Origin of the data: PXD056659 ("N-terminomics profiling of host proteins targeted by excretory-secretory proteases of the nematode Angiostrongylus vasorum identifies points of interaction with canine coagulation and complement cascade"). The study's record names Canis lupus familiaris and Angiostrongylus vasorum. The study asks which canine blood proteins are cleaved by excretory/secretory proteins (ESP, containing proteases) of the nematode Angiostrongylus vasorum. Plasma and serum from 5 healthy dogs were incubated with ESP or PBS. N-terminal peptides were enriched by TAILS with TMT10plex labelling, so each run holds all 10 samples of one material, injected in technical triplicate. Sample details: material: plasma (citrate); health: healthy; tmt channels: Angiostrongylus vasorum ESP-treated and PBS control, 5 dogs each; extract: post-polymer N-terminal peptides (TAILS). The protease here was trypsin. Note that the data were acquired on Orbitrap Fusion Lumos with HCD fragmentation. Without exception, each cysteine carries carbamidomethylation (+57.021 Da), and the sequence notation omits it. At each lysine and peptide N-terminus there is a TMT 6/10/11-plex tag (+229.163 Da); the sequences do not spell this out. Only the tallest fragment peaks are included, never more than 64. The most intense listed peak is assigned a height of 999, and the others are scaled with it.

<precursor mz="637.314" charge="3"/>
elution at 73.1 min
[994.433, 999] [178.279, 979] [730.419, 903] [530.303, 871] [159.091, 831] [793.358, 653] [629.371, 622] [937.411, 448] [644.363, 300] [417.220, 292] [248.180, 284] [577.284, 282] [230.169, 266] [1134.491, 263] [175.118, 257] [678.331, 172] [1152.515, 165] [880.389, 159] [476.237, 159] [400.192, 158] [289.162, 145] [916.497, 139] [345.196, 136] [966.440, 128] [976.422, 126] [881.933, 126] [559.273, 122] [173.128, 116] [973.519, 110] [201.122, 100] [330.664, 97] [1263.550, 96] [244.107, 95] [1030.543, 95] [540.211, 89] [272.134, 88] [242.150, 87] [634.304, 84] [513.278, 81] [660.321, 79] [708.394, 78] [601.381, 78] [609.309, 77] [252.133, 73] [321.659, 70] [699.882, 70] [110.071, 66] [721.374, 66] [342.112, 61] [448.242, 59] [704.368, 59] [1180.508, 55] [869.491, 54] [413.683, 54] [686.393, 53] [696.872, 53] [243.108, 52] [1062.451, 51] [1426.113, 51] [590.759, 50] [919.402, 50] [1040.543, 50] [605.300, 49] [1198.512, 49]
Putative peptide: DMTTDSGGWTVIQNR (confident, 99%)
Formula: C77[13C]4H129N22[15N]O28S | Monoisotopic mass: 1908.9203 Da | Explained intensity: 73% | Backbone bonds with an ion: 14 of 14 | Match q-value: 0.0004 | Measured neutral mass: 1908.920 Da | Termini: one end was not made by the enzyme | Order not fixed by the main ion series: none
Fragment matches: {"175.118": "y1", "289.162": "y2", "417.220": "y3", "530.303": "y4", "629.371": "y5", "730.419": "y6", "916.497": "y7", "973.519": "y8", "1030.543": "y9", "345.196": "b1", "476.237": "b2", "577.284": "b3", "678.331": "b4", "793.358": "b5", "880.389": "b6", "937.411": "b7", "994.433": "b8", "1180.508": "b9", "272.134": "y2-NH3", "400.192": "y3-NH3", "513.278": "y4-NH3", "559.273": "b3-H2O", "660.321": "b4-H2O", "919.402": "b7-H2O", "976.422": "b8-H2O", "1263.550": "b10-H2O", "448.242": "a2", "966.440": "a8", "1152.515": "a9", "173.128": "TV-CO internal", "201.122": "TV internal", "242.150": "IQ internal", "243.108": "QN internal", "244.107": "GW internal", "159.091": "imm W", "230.169": "cleaved tag"}